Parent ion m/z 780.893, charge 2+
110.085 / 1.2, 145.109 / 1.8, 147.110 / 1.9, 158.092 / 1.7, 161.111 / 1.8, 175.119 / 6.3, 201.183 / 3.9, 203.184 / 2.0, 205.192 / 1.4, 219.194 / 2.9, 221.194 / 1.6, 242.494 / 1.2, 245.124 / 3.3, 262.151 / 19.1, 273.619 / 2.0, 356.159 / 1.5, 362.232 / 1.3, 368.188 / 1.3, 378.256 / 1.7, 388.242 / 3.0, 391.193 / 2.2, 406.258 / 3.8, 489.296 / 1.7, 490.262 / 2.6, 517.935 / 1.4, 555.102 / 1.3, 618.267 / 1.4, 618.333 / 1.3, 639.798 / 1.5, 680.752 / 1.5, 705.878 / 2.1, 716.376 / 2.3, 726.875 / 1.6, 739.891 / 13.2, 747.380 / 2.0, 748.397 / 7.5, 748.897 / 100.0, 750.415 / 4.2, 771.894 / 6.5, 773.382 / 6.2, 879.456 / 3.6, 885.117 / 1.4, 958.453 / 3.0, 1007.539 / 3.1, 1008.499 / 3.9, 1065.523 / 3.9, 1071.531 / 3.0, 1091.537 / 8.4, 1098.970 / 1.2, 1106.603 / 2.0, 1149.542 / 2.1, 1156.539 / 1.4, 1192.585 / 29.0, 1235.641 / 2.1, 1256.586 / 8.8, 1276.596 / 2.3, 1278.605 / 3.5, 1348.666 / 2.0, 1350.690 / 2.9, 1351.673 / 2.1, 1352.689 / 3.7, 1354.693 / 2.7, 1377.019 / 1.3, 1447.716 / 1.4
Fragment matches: y1-NH3 158.092; y1 175.119; y2-NH3 245.124; y2 262.151; y3 391.193; b1 406.258; b2-CH4SO 489.296; y4 490.262; b3-CH4SO 618.333; b4-CH4SO 747.380; parent-CH4SO++ 748.897; y6 750.415; parent-H2O++ 771.894; y7 879.456; b5 958.453; b6-CH4SO 1007.539; y8 1008.499; b6 1071.531; y9-CH4SO 1091.537; b7-CH4SO 1106.603; b8-CH4SO 1235.641
Peptide: [iTRAQ8plex]-TM[Oxidation]EEFLVESR [99%]
Elemental formula: C60[13C]7H109N16[15N]O23S | Monoisotopic mass: 1559.7808 Da | Share of listed intensity explained: 57% | Bonds covered: 9 of 9 | Order not fixed by the main ion series: none

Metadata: The biological material was derived from Phaeodactylum tricornutum. Recorded for this sample: material: cells; fraction: fraction 4. The spectra were recorded on LTQ Orbitrap Velos.